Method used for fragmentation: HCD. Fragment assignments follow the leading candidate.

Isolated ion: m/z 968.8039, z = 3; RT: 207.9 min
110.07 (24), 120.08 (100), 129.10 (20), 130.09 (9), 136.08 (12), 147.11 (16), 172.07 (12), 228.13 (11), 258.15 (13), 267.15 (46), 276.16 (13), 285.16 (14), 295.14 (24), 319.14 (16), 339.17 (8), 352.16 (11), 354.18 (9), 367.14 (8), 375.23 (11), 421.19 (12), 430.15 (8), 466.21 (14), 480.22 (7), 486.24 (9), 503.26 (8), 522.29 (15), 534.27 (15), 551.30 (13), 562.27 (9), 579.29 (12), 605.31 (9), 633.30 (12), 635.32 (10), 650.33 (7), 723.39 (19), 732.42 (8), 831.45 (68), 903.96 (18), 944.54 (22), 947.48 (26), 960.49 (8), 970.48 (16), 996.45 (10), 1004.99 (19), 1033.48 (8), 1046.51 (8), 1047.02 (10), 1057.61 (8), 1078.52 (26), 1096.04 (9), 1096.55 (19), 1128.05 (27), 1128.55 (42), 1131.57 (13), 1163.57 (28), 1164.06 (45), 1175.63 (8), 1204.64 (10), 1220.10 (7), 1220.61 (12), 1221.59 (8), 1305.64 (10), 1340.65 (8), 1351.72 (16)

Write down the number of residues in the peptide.
Peptide length = 24 residues.

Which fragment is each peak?
147.11 y1 +K, 276.16 y2 +E, 375.23 y3 +V, 522.29 y4 +F, 732.42 y6 +PI, 1340.65 y10, 903.96 y14²⁺, 947.48 y15²⁺ +S, 1004.99 y16²⁺ +D, 1078.52 y17²⁺ +M(ox), 1128.05 y18²⁺ +V, 1163.57 y19²⁺ +A, 1220.10 y20²⁺ +L, 1305.64 y22²⁺ +GN, 295.14 b2 +FF, 352.16 b3 +G, 466.21 b4 +N, 579.29 b5 +L, 650.33 b6 +A, 129.10 y1-H2O, 130.09 y1-NH3, 258.15 y2-H2O, 1046.51 y17-CH4SO²⁺, 1096.04 y18-CH4SO²⁺, 1131.57 y19-CH4SO²⁺, 562.27 b5-NH3, 633.30 b6-NH3, 996.45 b17-H2O²⁺, 267.15 a2, 551.30 a5, 172.07 internal GN, 228.13 internal NL, 285.16 internal GNL, 319.14 internal FGN, 354.18 internal PQQ, 120.08 F immonium, 136.08 Y immonium, 1096.55 y18-CH4SO²⁺ isotope, 1128.55 y18²⁺ isotope, 1164.06 y19²⁺ isotope, 1220.61 y20²⁺ isotope

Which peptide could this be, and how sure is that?
FFGNLAVM(ox)DSPQQIC(cam)ERYPIFVEK
Probability correct: 0.99

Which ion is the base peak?
m/z 120.08 = F immonium; the immonium ion of phenylalanine.

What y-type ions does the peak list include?
y1, y2, y3, y4, y6, y10, y14, y15, y16, y17, y18, y19, y20 and y22.